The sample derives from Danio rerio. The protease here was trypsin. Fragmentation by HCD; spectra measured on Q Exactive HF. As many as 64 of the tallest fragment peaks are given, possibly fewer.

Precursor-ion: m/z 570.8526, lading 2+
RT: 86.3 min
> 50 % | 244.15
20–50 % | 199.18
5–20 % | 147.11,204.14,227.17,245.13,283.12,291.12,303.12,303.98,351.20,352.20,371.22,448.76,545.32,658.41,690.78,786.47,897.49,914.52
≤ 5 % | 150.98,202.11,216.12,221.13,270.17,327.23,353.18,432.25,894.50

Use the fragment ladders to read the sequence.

Charge 2+ and m/z 570.8526 put the neutral mass of the precursor at 1139.691 Da.

Reading the y ions from the C-terminus, with water plus a proton (19.018) as the start:
y1 147.11: +128.09 = K
y 432.25: +285.14 = perhaps E + R, or V + W (order unknown)
y 545.32: +113.07 = L/I
y 658.41: +113.09 = L/I
y 786.47: +128.06 = Q
y 914.52: +128.05 = Q
The last y ion falls 226.18 short of MH+, which corresponds to perhaps L/I + L/I

The steps fix (226.18 Da)QQLL(285.14 Da)K, where a mass stands for residues that they leave open. Each L may be isoleucine.

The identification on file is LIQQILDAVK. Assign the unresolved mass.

LI accounts for the 226.18 gap (calc. 226.168).
DAV accounts for the 285.14 gap (calc. 285.132).
Its calculated mass is 1139.691 Da, and the precursor gives 1139.691.

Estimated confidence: 99%
Fragment annotation:
147.11  y1
199.18  a2
227.17  b2
327.23  a3
432.25  y4
448.76  y8-H2O++
545.32  y5
658.41  y6
786.47  y7
897.49  y8-NH3
914.52  y8